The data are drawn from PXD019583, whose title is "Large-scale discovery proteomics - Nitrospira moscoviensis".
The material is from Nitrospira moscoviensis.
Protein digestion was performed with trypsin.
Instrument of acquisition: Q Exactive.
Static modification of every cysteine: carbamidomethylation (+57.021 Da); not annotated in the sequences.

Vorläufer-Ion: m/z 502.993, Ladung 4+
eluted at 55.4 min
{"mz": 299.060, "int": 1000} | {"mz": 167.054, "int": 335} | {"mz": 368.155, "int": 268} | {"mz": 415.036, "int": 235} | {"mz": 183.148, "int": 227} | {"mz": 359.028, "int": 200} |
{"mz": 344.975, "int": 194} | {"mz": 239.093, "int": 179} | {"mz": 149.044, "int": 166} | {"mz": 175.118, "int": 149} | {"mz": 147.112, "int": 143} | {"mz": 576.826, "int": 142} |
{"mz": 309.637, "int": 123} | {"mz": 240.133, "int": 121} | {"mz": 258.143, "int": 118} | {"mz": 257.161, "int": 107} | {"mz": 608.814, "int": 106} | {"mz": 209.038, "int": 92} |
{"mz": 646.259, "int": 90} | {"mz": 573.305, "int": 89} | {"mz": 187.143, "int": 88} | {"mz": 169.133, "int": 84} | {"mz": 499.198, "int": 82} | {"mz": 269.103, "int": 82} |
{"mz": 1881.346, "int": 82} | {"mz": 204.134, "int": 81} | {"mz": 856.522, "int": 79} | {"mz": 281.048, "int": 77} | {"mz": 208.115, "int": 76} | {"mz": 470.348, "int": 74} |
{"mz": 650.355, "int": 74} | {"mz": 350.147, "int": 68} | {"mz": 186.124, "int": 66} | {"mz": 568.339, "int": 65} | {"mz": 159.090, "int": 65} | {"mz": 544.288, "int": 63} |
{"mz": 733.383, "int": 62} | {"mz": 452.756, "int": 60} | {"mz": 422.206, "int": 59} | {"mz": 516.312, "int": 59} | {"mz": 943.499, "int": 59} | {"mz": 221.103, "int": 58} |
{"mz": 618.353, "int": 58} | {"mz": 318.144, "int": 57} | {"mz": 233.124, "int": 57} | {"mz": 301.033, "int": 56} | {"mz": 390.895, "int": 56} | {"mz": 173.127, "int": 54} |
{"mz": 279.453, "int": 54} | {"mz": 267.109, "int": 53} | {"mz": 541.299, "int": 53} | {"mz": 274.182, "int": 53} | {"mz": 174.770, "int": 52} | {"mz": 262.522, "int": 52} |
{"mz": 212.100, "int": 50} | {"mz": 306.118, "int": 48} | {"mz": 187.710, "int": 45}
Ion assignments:
- y1, 147.11
- y3, 422.21
- y9(2+), 573.31
- y10(2+), 608.81
- b3, 368.16
- b4, 499.20
- b5, 646.26
- y2-18, 257.16
- y2-17, 258.14
- y5-64, 568.34
- y9-64(2+), 541.30
- b3-18, 350.15
Leading candidate: TEHMFFAEDRIPIM[+15.9949]QK
Posterior probability: 90%
Competing matches: none
PTMs: oxidation on M14 | Share of listed intensity explained: 19% | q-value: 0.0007 | Protein match: Pyruvate, phosphate dikinase (ppdK, A0A0K2GF53) | Neutral mass: 2007.943 Da | Residues the ladder does not order: T1-H3, E8-I13, M14-Q15